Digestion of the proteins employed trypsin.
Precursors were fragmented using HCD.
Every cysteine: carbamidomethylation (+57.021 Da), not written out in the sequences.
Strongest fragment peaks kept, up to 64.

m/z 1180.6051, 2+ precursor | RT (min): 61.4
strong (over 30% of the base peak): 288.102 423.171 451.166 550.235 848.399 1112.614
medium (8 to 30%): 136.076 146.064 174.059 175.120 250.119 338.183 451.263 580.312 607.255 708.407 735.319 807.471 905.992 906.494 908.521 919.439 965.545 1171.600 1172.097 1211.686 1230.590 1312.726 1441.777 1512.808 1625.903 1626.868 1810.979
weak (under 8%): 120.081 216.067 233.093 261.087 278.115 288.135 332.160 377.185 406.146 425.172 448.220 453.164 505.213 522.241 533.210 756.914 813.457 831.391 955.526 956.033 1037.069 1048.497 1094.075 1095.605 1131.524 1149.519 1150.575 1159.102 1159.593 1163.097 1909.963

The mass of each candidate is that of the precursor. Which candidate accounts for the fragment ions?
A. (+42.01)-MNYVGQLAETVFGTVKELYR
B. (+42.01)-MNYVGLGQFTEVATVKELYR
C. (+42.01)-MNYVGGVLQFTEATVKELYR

Option A: (+42.01)-MNYVGQLAETVFGTVKELYR. In terms of matched b and y ions, the counts are 31 for A, 18 for B and 18 for C.

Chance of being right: 0.99
Labelled peaks:
120.081	imm(F)
136.076	imm(Y)
146.064	a1
174.059	b1
175.120	y1
250.119	int NY-28
278.115	int NY
288.102	b2
338.183	y2
377.185	int NYV
423.171	a3
448.220	int YVGQ
451.166	b3
451.263	y3
522.241	a4
533.210	b4-17
550.235	b4
580.312	y4
607.255	b5
708.407	y5
735.319	b6
756.914	y13(2+)
807.471	y6
813.457	y14(2+)
848.399	b7
905.992	y16(2+)
906.494	y16(2+) M+1
908.521	y7
919.439	b8
955.526	y17(2+)
956.033	y17(2+) M+1
965.545	y8
1037.069	y18(2+)
1094.075	y19(2+)
1112.614	y9
1131.524	b10-18
1149.519	b10
1171.600	p-18(2+)
1172.097	p-17(2+)
1211.686	y10
1230.590	b11-18
1312.726	y11
1441.777	y12
1512.808	y13
1625.903	y14
1810.979	y16
1909.963	b17